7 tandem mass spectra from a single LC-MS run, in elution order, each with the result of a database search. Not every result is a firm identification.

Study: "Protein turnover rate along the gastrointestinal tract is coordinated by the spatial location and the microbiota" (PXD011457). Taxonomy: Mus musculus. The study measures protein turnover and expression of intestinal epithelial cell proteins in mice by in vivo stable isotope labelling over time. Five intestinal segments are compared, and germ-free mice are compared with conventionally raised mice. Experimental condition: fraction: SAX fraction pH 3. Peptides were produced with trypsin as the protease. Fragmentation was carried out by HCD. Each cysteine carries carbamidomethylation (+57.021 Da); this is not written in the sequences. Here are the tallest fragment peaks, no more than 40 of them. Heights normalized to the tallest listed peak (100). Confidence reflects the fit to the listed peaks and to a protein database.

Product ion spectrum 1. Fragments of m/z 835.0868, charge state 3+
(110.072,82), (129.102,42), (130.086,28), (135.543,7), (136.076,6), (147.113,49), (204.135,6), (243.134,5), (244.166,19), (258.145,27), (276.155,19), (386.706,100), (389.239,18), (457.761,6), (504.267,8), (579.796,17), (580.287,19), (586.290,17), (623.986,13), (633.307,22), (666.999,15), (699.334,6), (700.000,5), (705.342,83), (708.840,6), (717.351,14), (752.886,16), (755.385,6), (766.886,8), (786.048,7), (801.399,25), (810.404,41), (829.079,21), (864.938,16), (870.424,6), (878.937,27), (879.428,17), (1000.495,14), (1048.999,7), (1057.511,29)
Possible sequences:
1. RSLRGSDAVSETSSVSHIEDLEK at M+1 (99%)
Observed mass: 2502.239 Da (M+1 peak)
Fragment assignments:
(110.072,82) "H immonium", (129.102,42) "y1-H2O", (130.086,28) "y1-NH3", (135.543,7) "unassigned", (136.076,6) "unassigned", (147.113,49) "y1", (204.135,6) "unassigned", (243.134,5) "int IE", (244.166,19) "unassigned", (258.145,27) "y2-H2O", (276.155,19) "y2", (386.706,100) "b7++", (389.239,18) "y3", (457.761,6) "unassigned", (504.267,8) "y4", (579.796,17) "b11++", (580.287,19) "unassigned", (586.290,17) "unassigned", (623.986,13) "unassigned", (633.307,22) "y5", (666.999,15) "unassigned", (699.334,6) "unassigned", (700.000,5) "unassigned", (705.342,83) "unassigned", (708.840,6) "b14-NH3++", (717.351,14) "b14++", (752.886,16) "unassigned", (755.385,6) "b7-NH3", (766.886,8) "b15++", (786.048,7) "unassigned", (801.399,25) "b16-H2O++", (810.404,41) "b16++", (829.079,21) "precursor-NH3+++", (864.938,16) "unassigned", (870.424,6) "b17-NH3++", (878.937,27) "b17++", (879.428,17) "unassigned", (1000.495,14) "unassigned", (1048.999,7) "b20-NH3++", (1057.511,29) "b20++"

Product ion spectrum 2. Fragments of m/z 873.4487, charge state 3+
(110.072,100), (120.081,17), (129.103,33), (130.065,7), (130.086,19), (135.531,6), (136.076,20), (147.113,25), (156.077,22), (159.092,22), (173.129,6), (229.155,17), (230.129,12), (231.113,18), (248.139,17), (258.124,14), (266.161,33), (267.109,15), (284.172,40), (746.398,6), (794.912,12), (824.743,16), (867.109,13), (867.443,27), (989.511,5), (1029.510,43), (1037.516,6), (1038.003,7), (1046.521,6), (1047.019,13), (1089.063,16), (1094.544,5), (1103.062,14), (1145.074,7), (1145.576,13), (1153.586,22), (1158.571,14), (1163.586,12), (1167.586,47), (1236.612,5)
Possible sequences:
1. QFPVTRGQDVGRYQVSWSLEHK at M+1 (60%)
Observed mass: 2617.324 Da (M+1 peak)
Fragment assignments:
(110.072,100) "H immonium", (120.081,17) "F immonium", (129.103,33) "y1-H2O", (130.065,7) "unassigned", (130.086,19) "y1-NH3", (135.531,6) "unassigned", (136.076,20) "Y immonium", (147.113,25) "y1", (156.077,22) "unassigned", (159.092,22) "W immonium", (173.129,6) "unassigned", (229.155,17) "unassigned", (230.129,12) "unassigned", (231.113,18) "unassigned", (248.139,17) "a2", (258.124,14) "b2-H2O", (266.161,33) "y2-H2O", (267.109,15) "int EH", (284.172,40) "y2", (746.398,6) "unassigned", (794.912,12) "y13++", (824.743,16) "unassigned", (867.109,13) "precursor-H2O+++", (867.443,27) "precursor-NH3+++", (989.511,5) "unassigned", (1029.510,43) "b9", (1037.516,6) "b18-H2O++", (1038.003,7) "b18-NH3++", (1046.521,6) "b18++", (1047.019,13) "b18++ M+1", (1089.063,16) "unassigned", (1094.544,5) "b19-NH3++", (1103.062,14) "b19++", (1145.074,7) "unassigned", (1145.576,13) "unassigned", (1153.586,22) "unassigned", (1158.571,14) "b20-H2O++", (1163.586,12) "unassigned", (1167.586,47) "b20++", (1236.612,5) "unassigned"

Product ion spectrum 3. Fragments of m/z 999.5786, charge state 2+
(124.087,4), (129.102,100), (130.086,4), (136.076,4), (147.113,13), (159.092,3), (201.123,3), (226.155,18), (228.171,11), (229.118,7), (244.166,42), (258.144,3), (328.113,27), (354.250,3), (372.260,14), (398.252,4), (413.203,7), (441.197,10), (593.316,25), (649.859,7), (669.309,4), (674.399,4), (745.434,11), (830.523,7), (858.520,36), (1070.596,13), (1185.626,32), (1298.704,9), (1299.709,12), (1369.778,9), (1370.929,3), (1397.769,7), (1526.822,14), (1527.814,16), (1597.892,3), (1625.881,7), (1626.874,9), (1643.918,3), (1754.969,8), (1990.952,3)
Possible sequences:
1. IGARIYALPDDLVEVKPK at M+1 (99%)
Observed mass: 1997.143 Da (M+1 peak)
Fragment assignments:
(124.087,4) "unassigned", (129.102,100) "y1-H2O", (130.086,4) "y1-NH3", (136.076,4) "Y immonium", (147.113,13) "y1", (159.092,3) "unassigned", (201.123,3) "int DL-CO", (226.155,18) "y2-H2O", (228.171,11) "int VK", (229.118,7) "int DL", (244.166,42) "y2", (258.144,3) "unassigned", (328.113,27) "int PDD", (354.250,3) "y3-H2O", (372.260,14) "y3", (398.252,4) "b4", (413.203,7) "unassigned", (441.197,10) "int LPDD", (593.316,25) "b11++", (649.859,7) "b12++", (669.309,4) "int PDDLVE", (674.399,4) "b6", (745.434,11) "b7", (830.523,7) "a8", (858.520,36) "b8", (1070.596,13) "b10", (1185.626,32) "b11", (1298.704,9) "b12", (1299.709,12) "b12 M+1", (1369.778,9) "a13", (1370.929,3) "unassigned", (1397.769,7) "b13", (1526.822,14) "b14", (1527.814,16) "b14 M+1", (1597.892,3) "a15", (1625.881,7) "b15", (1626.874,9) "b15 M+1", (1643.918,3) "unassigned", (1754.969,8) "unassigned", (1990.952,3) "unassigned"

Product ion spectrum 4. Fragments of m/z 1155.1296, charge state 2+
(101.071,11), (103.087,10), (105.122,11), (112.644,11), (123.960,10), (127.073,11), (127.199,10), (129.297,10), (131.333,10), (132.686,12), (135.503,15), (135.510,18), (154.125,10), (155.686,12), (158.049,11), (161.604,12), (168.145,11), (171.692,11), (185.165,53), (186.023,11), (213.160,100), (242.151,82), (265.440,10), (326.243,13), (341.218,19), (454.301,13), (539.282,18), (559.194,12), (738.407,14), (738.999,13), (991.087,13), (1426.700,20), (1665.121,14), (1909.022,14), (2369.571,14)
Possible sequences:
1. LVLQVESLTTELSAERSFSAK at M+1 (90%)
Observed mass: 2308.245 Da (M+1 peak)
Fragment assignments:
(101.071,11) "Q immonium", (103.087,10) "unassigned", (105.122,11) "unassigned", (112.644,11) "unassigned", (123.960,10) "unassigned", (127.073,11) "unassigned", (127.199,10) "unassigned", (129.297,10) "unassigned", (131.333,10) "unassigned", (132.686,12) "unassigned", (135.503,15) "unassigned", (135.510,18) "unassigned", (154.125,10) "unassigned", (155.686,12) "unassigned", (158.049,11) "unassigned", (161.604,12) "unassigned", (168.145,11) "unassigned", (171.692,11) "unassigned", (185.165,53) "a2", (186.023,11) "unassigned", (213.160,100) "b2", (242.151,82) "unassigned", (265.440,10) "unassigned", (326.243,13) "b3", (341.218,19) "int VLQ", (454.301,13) "b4", (539.282,18) "y5", (559.194,12) "unassigned", (738.407,14) "unassigned", (738.999,13) "unassigned", (991.087,13) "unassigned", (1426.700,20) "unassigned", (1665.121,14) "unassigned", (1909.022,14) "unassigned", (2369.571,14) "unassigned"

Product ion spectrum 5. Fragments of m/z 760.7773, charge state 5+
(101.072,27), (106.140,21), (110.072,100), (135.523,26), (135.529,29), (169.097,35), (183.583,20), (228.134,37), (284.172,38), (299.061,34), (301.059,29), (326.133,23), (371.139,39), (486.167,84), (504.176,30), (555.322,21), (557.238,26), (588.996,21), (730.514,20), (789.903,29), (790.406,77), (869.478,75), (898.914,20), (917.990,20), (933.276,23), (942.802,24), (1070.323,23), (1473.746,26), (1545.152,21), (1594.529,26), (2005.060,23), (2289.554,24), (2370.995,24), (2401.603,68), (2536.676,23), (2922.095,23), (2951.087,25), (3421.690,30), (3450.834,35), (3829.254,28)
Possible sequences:
1. EMQDVQGALQCYTRAIQINPAFADAHSNLASIHK at M+2 (60%)
Observed mass: 3798.850 Da (M+2 peak)
Fragment assignments:
(101.072,27) "Q immonium", (106.140,21) "unassigned", (110.072,100) "H immonium", (135.523,26) "unassigned", (135.529,29) "unassigned", (169.097,35) "unassigned", (183.583,20) "unassigned", (228.134,37) "unassigned", (284.172,38) "y2", (299.061,34) "unassigned", (301.059,29) "unassigned", (326.133,23) "unassigned", (371.139,39) "b3-H2O", (486.167,84) "b4-H2O", (504.176,30) "b4", (555.322,21) "y5", (557.238,26) "unassigned", (588.996,21) "unassigned", (730.514,20) "unassigned", (789.903,29) "y15++", (790.406,77) "y15++ M+1", (869.478,75) "y8", (898.914,20) "unassigned", (917.990,20) "unassigned", (933.276,23) "unassigned", (942.802,24) "y25+++", (1070.323,23) "unassigned", (1473.746,26) "unassigned", (1545.152,21) "unassigned", (1594.529,26) "unassigned", (2005.060,23) "unassigned", (2289.554,24) "unassigned", (2370.995,24) "unassigned", (2401.603,68) "unassigned", (2536.676,23) "unassigned", (2922.095,23) "unassigned", (2951.087,25) "unassigned", (3421.690,30) "unassigned", (3450.834,35) "unassigned", (3829.254,28) "unassigned"

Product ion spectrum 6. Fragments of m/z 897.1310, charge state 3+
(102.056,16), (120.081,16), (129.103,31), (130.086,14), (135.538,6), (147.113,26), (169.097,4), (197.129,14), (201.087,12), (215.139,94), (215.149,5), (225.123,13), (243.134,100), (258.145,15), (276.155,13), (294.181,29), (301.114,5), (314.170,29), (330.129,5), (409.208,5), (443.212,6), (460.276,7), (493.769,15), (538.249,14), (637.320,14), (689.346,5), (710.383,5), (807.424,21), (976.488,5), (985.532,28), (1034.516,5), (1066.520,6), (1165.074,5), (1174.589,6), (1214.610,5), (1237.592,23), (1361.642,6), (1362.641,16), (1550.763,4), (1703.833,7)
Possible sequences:
1. ELVGPVARFFEEVNDPAKNDALEK at M+2 (90%)
Observed mass: 2688.371 Da (M+2 peak)
Fragment assignments:
(102.056,16) "a1", (120.081,16) "F immonium", (129.103,31) "y1-H2O", (130.086,14) "y1-NH3", (135.538,6) "unassigned", (147.113,26) "y1", (169.097,4) "int PA", (197.129,14) "int PV", (201.087,12) "unassigned", (215.139,94) "a2", (215.149,5) "unassigned", (225.123,13) "b2-H2O", (243.134,100) "b2", (258.145,15) "y2-H2O", (276.155,13) "y2", (294.181,29) "unassigned", (301.114,5) "int NDA", (314.170,29) "int ALE", (330.129,5) "unassigned", (409.208,5) "unassigned", (443.212,6) "unassigned", (460.276,7) "y4", (493.769,15) "unassigned", (538.249,14) "unassigned", (637.320,14) "unassigned", (689.346,5) "y6", (710.383,5) "unassigned", (807.424,21) "unassigned", (976.488,5) "unassigned", (985.532,28) "y9", (1034.516,5) "unassigned", (1066.520,6) "unassigned", (1165.074,5) "y21-NH3++", (1174.589,6) "unassigned", (1214.610,5) "y11", (1237.592,23) "unassigned", (1361.642,6) "unassigned", (1362.641,16) "unassigned", (1550.763,4) "unassigned", (1703.833,7) "unassigned"

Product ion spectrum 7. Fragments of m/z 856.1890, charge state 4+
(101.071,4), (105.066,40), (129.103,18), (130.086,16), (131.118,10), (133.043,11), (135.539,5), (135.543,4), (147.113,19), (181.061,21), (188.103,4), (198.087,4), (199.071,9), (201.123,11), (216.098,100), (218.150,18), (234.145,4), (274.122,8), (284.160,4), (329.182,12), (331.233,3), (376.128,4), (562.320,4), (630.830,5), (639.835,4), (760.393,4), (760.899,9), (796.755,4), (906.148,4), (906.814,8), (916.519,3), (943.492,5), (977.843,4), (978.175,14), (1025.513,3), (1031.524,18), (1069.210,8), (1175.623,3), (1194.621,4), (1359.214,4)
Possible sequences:
1. SQLCSQSLEITRLQTENCELLQRAETLAK at M+2 (75%)
2. SQLCSQSLEITRLQTEN(deam)CELLQRAETLAK at M+1 (10%)
The 1 Da shift has two readings: isotope or deamidation.
Observed mass: 3420.727 Da (M+2 peak)
Fragment assignments (best match):
(101.071,4) "Q immonium", (105.066,40) "unassigned", (129.103,18) "y1-H2O", (130.086,16) "y1-NH3", (131.118,10) "unassigned", (133.043,11) "C(cam) immonium", (135.539,5) "unassigned", (135.543,4) "unassigned", (147.113,19) "y1", (181.061,21) "unassigned", (188.103,4) "a2", (198.087,4) "b2-H2O", (199.071,9) "b2-NH3", (201.123,11) "y2-NH3", (216.098,100) "b2", (218.150,18) "y2", (234.145,4) "unassigned", (274.122,8) "int LC", (284.160,4) "unassigned", (329.182,12) "b3", (331.233,3) "y3", (376.128,4) "int CSQ", (562.320,4) "unassigned", (630.830,5) "unassigned", (639.835,4) "unassigned", (760.393,4) "unassigned", (760.899,9) "unassigned", (796.755,4) "unassigned", (906.148,4) "y23+++", (906.814,8) "unassigned", (916.519,3) "y8", (943.492,5) "unassigned", (977.843,4) "y25+++", (978.175,14) "y25+++ M+1", (1025.513,3) "unassigned", (1031.524,18) "unassigned", (1069.210,8) "unassigned", (1175.623,3) "unassigned", (1194.621,4) "unassigned", (1359.214,4) "unassigned"